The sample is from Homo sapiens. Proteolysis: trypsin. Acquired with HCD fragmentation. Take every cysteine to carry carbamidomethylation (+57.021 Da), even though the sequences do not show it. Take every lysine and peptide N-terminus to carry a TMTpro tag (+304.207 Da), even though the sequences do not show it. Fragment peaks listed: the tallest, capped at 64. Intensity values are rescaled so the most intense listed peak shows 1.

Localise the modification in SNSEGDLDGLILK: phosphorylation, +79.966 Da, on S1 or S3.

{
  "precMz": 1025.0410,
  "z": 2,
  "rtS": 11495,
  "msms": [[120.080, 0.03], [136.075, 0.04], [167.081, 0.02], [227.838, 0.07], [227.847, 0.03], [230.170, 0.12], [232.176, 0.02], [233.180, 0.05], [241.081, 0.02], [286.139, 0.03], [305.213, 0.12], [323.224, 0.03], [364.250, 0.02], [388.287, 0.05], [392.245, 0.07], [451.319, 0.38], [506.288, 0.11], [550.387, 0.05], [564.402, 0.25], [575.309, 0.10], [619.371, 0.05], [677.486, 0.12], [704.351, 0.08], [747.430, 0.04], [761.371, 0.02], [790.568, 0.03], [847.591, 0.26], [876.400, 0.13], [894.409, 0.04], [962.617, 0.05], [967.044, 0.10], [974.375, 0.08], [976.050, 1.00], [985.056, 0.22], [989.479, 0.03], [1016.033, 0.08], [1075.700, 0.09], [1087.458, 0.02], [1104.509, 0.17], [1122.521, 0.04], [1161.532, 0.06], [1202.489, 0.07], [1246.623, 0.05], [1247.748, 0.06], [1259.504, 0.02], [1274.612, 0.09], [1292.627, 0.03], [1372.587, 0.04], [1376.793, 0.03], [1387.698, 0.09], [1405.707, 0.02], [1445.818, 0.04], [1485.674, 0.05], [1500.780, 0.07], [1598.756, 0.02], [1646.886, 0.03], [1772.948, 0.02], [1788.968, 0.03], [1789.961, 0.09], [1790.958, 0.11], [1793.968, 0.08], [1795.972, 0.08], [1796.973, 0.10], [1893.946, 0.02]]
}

The modified site is S3, giving SNS[Phospho]EGDLDGLILK. ion(s): b1 at 392.245 and b2 at 506.288 | fits: S3 | does not fit: S1.

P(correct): 99%
Peak labels:
- 451.319: y1 +K
- 564.402: y2 +L
- 677.486: y3 +I
- 790.568: y4 +L
- 847.591: y5 +G
- 962.617: y6 +D
- 1075.700: y7 +L
- 1247.748: y9 +GD
- 1376.793: y10 +E
- 392.245: b1 +S
- 506.288: b2 +N
- 974.375: b6
- 1087.458: b7 +L
- 1202.489: b8 +D
- 1259.504: b9 +G
- 1372.587: b10 +L
- 1485.674: b11 +I
- 1598.756: b12 +L
- 1445.818: y11-H3PO4
- 575.309: b3-H3PO4
- 704.351: b4-H3PO4
- 761.371: b5-H3PO4
- 876.400: b6-H3PO4
- 989.479: b7-H3PO4
- 1104.509: b8-H3PO4
- 1161.532: b9-H3PO4
- 1274.612: b10-H3PO4
- 1387.698: b11-H3PO4
- 1500.780: b12-H3PO4
- 364.250: a1
- 976.050: prec-H3PO4++
- 1016.033: prec-H2O++
- 286.139: internal GDL
- 305.213: intact tag